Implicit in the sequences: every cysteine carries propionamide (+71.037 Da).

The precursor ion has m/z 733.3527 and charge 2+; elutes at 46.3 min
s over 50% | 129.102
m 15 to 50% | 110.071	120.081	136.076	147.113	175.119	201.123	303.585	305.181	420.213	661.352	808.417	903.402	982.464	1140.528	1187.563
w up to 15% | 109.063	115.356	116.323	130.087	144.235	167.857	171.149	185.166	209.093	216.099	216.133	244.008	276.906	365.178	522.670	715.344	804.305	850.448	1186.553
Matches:
  EPVGTCFLQDGTK, 0.99
Mass error: -0.7 ppm
Matched intensity: 50%
Backbone bonds with an ion: 7 of 12
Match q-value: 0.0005
Observed mass: 1464.691 Da
Peak annotations: y1 147.113, y3 305.181, y4 420.213, y6 661.352, y7 808.417, y8 982.464, y10 1140.528, y1-18 129.102, y1-17 130.087, b2-18 209.093, b4-18 365.178, imm(F) 120.081

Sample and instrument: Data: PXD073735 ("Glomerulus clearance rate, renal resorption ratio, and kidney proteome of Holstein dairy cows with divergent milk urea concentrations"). Species sampled: Bos taurus. The sample: strain: German Holstein; material: kidney cortex and medulla; medium: total mixed ration, 15% crude protein. Digestion was done with trypsin. Instrument used: Q Exactive HF.